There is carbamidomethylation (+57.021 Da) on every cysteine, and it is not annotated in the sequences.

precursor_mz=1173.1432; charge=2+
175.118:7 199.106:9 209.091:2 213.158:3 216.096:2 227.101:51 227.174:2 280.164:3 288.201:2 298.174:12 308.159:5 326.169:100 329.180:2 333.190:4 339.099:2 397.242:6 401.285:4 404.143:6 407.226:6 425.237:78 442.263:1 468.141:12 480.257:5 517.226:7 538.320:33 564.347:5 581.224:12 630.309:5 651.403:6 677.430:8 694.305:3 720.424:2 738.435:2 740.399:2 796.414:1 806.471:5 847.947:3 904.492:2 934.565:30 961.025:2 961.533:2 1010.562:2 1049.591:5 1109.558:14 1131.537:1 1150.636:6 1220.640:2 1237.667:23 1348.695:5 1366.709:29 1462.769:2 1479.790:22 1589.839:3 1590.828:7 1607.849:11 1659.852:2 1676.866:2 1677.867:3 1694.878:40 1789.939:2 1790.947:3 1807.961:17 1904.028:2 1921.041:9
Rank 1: [Delta:H(2)C(2)]-EAVVLLSQIESTDKELYLLR, 0.90
Modified residues: an acetaldehyde adduct on the N-terminus
Precursor mass error: -7.3 ppm
Intensity explained: 88%
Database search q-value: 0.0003
Source protein: Sensor of ECF-type sigma factor (Fjoh_4777, A5FAJ7)
Protein positions: 92-111
Observed mass: 2344.272 Da
Order not shown by the fragments: E1-A2
Fragment matches:
175.118 7 y(1)
199.106 9 a(2)
209.091 2 b(2)-H2O
213.158 3 int. VL
216.096 2 int. SQ
227.101 51 b(2)
227.174 2 int. LL
280.164 3 ?
288.201 2 y(2)
298.174 12 a(3)
308.159 5 b(3)-H2O
326.169 100 b(3)
329.180 2 int. LSQ
333.190 4 ?
339.099 2 ?
397.242 6 a(4)
401.285 4 y(3)
404.143 6 ?
407.226 6 b(4)-H2O
425.237 78 b(4)
442.263 1 int. LLSQ
468.141 12 ?
480.257 5 ?
517.226 7 ?
538.320 33 b(5)
564.347 5 y(4)
581.224 12 ?
630.309 5 ?
651.403 6 b(6)
677.430 8 y(5)
694.305 3 ?
720.424 2 b(7)-H2O
738.435 2 b(7)
740.399 2 y(12)++
796.414 1 ?
806.471 5 y(6)
847.947 3 y(14)++
904.492 2 y(15)++
934.565 30 y(7)
961.025 2 y(16)++
961.533 2 y(16)++ M+1
1010.562 2 y(17)++
1049.591 5 y(8)
1109.558 14 ?
1131.537 1 ?
1150.636 6 y(9)
1220.640 2 y(10)-NH3
1237.667 23 y(10)
1348.695 5 y(11)-H2O
1366.709 29 y(11)
1462.769 2 y(12)-NH3
1479.790 22 y(12)
1589.839 3 y(13)-H2O
1590.828 7 y(13)-NH3
1607.849 11 y(13)
1659.852 2 ?
1676.866 2 y(14)-H2O
1677.867 3 y(14)-NH3
1694.878 40 y(14)
1789.939 2 y(15)-H2O
1790.947 3 y(15)-NH3
1807.961 17 y(15)
1904.028 2 y(16)-NH3
1921.041 9 y(16)

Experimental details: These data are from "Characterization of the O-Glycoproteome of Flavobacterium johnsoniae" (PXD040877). Derived from Flavobacterium johnsoniae UW101. Experimental condition: strain: UW101; material: soluble fraction; extract: SDS-PAGE gel bands, trypsin digest. Enzyme: trypsin. The instrument used was Orbitrap Fusion Lumos.